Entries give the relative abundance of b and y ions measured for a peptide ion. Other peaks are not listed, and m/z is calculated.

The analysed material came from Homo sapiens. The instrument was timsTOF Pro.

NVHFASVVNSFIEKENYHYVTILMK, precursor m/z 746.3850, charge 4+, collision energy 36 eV
278.153 46 y2
351.178 20 b3
391.237 27 y3
484.751 41 b9²⁺
498.246 23 b4
502.784 63 y8²⁺
504.321 38 y4
528.267 55 b10²⁺
569.283 100 b5
584.315 29 y9²⁺
605.369 58 y5
641.337 43 y10²⁺
656.315 42 b6
658.343 18 b12²⁺
704.438 30 y6
705.858 37 y11²⁺
722.865 40 b13²⁺
755.383 33 b7
769.905 40 y12²⁺
834.427 53 y13²⁺
854.452 51 b8
867.501 35 y7
890.969 35 y14²⁺
908.455 48 b16²⁺
964.503 48 y15²⁺
968.495 8 b9
989.987 35 b17²⁺
1004.560 19 y8
1008.019 72 y16²⁺
1055.527 31 b10
1065.040 16 y17²⁺
1114.575 22 y18²⁺
1202.595 8 b11
1243.143 58 y21²⁺
1410.709 30 y11

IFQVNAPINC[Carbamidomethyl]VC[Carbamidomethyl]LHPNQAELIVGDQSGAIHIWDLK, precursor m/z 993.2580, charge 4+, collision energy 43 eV
260.197 100 y2
261.160 48 b2
389.218 52 b3
488.287 41 b4
561.303 36 y4
602.330 68 b5
634.343 74 y11²⁺
673.367 25 b6
674.387 23 y5
691.857 25 y12²⁺
769.902 81 y14²⁺
811.446 26 y6
882.440 56 b15²⁺
883.504 68 b8
924.530 29 y7
983.026 37 y18²⁺
995.567 54 y8
1052.589 53 y9
1139.621 11 y10
1152.603 34 y21²⁺
1221.132 14 y22²⁺

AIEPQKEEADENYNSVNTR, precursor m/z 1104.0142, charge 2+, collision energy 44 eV
276.167 51 y2
390.210 100 y3
576.310 41 y5
667.377 20 b6
690.353 45 y6
967.459 63 y8
996.500 98 b9
1096.502 53 y9
1240.569 88 b11
1411.608 47 y12

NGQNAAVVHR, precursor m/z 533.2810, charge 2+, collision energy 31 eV
300.130 26 b3
312.178 35 y2
411.246 100 y3
485.210 33 b5
510.315 51 y4
556.247 62 b6
581.352 87 y5
652.389 74 y6
754.384 81 b8
766.432 56 y7
891.443 24 b9
894.490 94 y8
951.512 31 y9

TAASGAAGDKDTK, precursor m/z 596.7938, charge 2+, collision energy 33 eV
244.129 100 b3
248.160 64 y2
363.187 27 y3
459.220 14 b6
491.282 77 y4
530.257 60 b7
587.278 29 b8
663.331 66 y6
702.305 55 b9
734.368 73 y7
805.405 71 y8
862.427 86 y9
945.427 12 b11
949.458 63 y10
1020.496 27 y11

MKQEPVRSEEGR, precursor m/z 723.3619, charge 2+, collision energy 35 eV
232.140 100 y2
361.183 39 y3
388.201 79 b3
577.258 49 y5
713.365 67 b6
869.466 16 b7
1058.522 34 y9
1214.583 34 b10